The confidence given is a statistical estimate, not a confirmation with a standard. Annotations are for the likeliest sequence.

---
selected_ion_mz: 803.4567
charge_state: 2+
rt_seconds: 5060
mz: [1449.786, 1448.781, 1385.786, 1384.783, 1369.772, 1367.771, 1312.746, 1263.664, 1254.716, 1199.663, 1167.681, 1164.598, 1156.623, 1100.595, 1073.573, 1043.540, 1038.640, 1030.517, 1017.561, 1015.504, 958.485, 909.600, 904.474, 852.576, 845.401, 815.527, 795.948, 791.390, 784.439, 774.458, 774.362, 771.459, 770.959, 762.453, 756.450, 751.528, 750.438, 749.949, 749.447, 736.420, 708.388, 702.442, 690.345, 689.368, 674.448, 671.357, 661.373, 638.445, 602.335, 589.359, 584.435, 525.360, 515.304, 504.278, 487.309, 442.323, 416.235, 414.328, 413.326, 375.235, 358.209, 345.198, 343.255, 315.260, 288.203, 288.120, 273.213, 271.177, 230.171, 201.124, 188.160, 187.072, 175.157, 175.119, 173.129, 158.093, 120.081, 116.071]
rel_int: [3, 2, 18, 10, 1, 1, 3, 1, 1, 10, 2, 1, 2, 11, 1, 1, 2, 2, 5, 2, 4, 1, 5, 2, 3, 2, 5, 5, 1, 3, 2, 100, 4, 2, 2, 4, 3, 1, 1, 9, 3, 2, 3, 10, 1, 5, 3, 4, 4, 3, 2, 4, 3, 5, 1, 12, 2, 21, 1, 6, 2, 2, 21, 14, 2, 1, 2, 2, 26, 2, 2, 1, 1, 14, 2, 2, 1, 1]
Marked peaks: 771.459 prec-CH4SO^2+ | 230.171 cleaved tag | 343.255 b1 | 414.328 a2 | 315.260 a1 | 175.119 y1 | 442.323 b2 | 1100.595 y10-CH4SO | 1199.663 y11-CH4SO | 375.235 y3 | 791.390 y7 | 1017.561 y9 | 904.474 y8 | 504.278 y4 | 525.360 b3-CH4SO | 751.528 b5-CH4SO | 638.445 b4-CH4SO | 690.345 y6 | 589.359 b3 | 702.442 b4 | 1038.640 b8-CH4SO | 815.527 b5 | 358.209 y3-NH3 | 852.576 b6-CH4SO | 271.177 y2-NH3 | 1167.681 b9-CH4SO | 288.203 y2 | 158.093 y1-NH3 | 774.362 y7-NH3 | 1263.664 y11 | 1254.716 b10-CH4SO | 288.120 int. TGE | 674.448 a4 | 1164.598 y10 | 909.600 b7-CH4SO
Possible identities:
#1 (+229.16)-LVM(+15.99)LLTGEESIR - confident, 99%
Share of listed intensity explained: 69%
Bonds covered: 10 of 11

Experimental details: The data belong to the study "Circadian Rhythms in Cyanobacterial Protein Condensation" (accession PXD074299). Sample species: Synechococcus elongatus PCC 7942 = FACHB-805. Conditions of this sample: strain: PCC 7942; time: dawn; extract: soluble supernatant fraction. Digestion protease: trypsin. These are HCD spectra acquired on Orbitrap Fusion Lumos.